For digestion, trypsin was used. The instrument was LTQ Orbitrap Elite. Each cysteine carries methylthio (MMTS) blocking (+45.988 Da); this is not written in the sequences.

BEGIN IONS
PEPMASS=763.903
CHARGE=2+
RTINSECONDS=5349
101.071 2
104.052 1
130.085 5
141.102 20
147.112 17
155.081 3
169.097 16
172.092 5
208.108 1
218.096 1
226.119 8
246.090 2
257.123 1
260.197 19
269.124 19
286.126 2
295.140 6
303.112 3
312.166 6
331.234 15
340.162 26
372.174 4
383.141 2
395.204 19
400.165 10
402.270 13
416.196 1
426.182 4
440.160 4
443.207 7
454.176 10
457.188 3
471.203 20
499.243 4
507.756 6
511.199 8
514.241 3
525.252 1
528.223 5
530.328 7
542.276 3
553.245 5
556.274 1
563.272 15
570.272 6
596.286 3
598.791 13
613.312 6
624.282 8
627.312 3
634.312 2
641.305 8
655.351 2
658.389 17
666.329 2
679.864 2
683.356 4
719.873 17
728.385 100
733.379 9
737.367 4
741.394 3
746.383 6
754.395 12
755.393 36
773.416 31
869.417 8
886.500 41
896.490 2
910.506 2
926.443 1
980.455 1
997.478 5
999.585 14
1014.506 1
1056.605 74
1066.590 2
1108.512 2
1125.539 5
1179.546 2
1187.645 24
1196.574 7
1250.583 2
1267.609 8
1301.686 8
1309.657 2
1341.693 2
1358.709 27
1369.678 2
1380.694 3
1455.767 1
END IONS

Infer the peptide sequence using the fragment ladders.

Precursor m/z = 763.903, charge = 2+, neutral mass = 1525.791 Da.

The y ions, taken from the C-terminus, build up from water plus a proton (19.018):
y1 147.112: +128.094 = K
y2 260.197: +113.085 = L/I
y3 331.234: +71.037 = A
y4 402.270: +71.036 = A
y5 530.328: +128.058 = Q
y6 658.389: +128.061 = Q
y7 773.416: +115.027 = D
y8 886.500: +113.084 = L/I
y9 999.585: +113.085 = L/I
y10 1056.605: +57.020 = G
y11 1187.645: +131.040 = M
y12 1301.686: +114.041 = N
y13 1358.709: +57.023 = G
y14 1455.767: +97.058 = P
Remaining mass between the last y ion and MH+: 71.03 = A

b series (read from the N-terminus; start 1.007, a proton):
b2 169.097: +168.090 = a gap that could be A + P
b3 226.119: +57.022 = G
b4 340.162: +114.043 = N
b5 471.203: +131.041 = M
b6 528.223: +57.020 = G
b7 641.305: +113.082 = L/I
b8 754.395: +113.090 = L/I
b9 869.417: +115.022 = D
b10 997.478: +128.061 = Q
b11 1125.539: +128.061 = Q
b12 1196.574: +71.035 = A
b13 1267.609: +71.035 = A
b14 1380.694: +113.085 = L/I
Delta mass, final b ion to full peptide (MH+ minus water): 128.09 = K

The matched sequence, APGNMGLLDQQAALK, has a theoretical mass of 1525.792 Da. The ladders do not distinguish L from I.

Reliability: firm, 99%
Peak annotations: 147.112 -> y1, 260.197 -> y2, 331.234 -> y3, 402.270 -> y4, 530.328 -> y5, 658.389 -> y6, 773.416 -> y7, 886.500 -> y8, 999.585 -> y9, 1056.605 -> y10, 1187.645 -> y11, 1301.686 -> y12, 1358.709 -> y13, 679.864 -> y13^2, 1455.767 -> y14, 728.385 -> y14^2, 169.097 -> b2, 226.119 -> b3, 340.162 -> b4, 471.203 -> b5, 528.223 -> b6, 641.305 -> b7, 754.395 -> b8, 869.417 -> b9, 997.478 -> b10, 1125.539 -> b11, 1196.574 -> b12, 1267.609 -> b13, 1380.694 -> b14, 130.085 -> y1-NH3, 1341.693 -> y13-NH3, 719.873 -> y14-NH3^2, 208.108 -> b3-H2O, 454.176 -> b5-NH3, 511.199 -> b6-NH3, 624.282 -> b7-NH3, 737.367 -> b8-NH3, 980.455 -> b10-NH3, 1108.512 -> b11-NH3, 1179.546 -> b12-NH3, 1250.583 -> b13-NH3, 141.102 -> a2, 312.166 -> a4, 443.207 -> a5, 613.312 -> a7, 755.393 -> p-NH3^2, 155.081 -> PG internal, 218.096 -> NM-CO internal, 246.090 -> NM internal, 257.123 -> QQ internal, 269.124 -> PGN internal, 303.112 -> GNM internal, 400.165 -> PGNM internal, 416.196 -> NMGL internal, 457.188 -> PGNMG internal, 570.272 -> PGNMGL internal, 101.071 -> immonium Q, 104.052 -> immonium M